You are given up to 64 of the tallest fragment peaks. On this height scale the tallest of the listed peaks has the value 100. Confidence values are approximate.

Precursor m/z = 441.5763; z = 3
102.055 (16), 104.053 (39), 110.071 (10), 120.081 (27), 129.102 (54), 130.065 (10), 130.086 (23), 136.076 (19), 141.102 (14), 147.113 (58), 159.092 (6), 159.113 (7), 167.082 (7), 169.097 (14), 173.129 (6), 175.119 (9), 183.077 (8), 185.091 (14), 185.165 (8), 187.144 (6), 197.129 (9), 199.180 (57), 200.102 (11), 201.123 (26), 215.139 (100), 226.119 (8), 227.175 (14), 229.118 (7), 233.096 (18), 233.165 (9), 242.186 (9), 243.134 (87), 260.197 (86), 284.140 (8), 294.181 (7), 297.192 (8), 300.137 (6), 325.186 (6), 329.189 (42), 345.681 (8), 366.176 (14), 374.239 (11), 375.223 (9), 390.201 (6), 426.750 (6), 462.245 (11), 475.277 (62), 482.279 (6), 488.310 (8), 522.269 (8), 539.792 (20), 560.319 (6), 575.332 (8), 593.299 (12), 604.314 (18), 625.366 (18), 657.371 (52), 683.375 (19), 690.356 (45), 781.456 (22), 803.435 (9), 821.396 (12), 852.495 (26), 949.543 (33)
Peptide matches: {"LEMPAGVHIDIK": "99%"}
Mods: none
Theoretical neutral mass: 1321.7064 Da
Observed mass: 1321.707 Da
Residues whose order the peaks leave open: L1-E2, G6-V7
Labelled peaks: 102.055 -> imm(E) | 104.053 -> imm(M) | 110.071 -> imm(H) | 129.102 -> y1-H2O | 130.086 -> y1-NH3 | 141.102 -> int. PA-CO | 147.113 -> y1 | 169.097 -> int. PA | 201.123 -> int. ID-CO | 215.139 -> a2 | 226.119 -> int. PAG | 229.118 -> int. ID | 242.186 -> y2-H2O | 243.134 -> b2 | 260.197 -> y2 | 300.137 -> int. MPA | 325.186 -> int. PAGV | 366.176 -> int. HID | 375.223 -> y3 | 426.750 -> y8^2+ | 462.245 -> int. PAGVH | 475.277 -> y9^2+ | 488.310 -> y4 | 575.332 -> int. PAGVHI | 625.366 -> y5 | 781.456 -> y7 | 852.495 -> y8 | 949.543 -> y9

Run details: The peptides result from digestion with trypsin.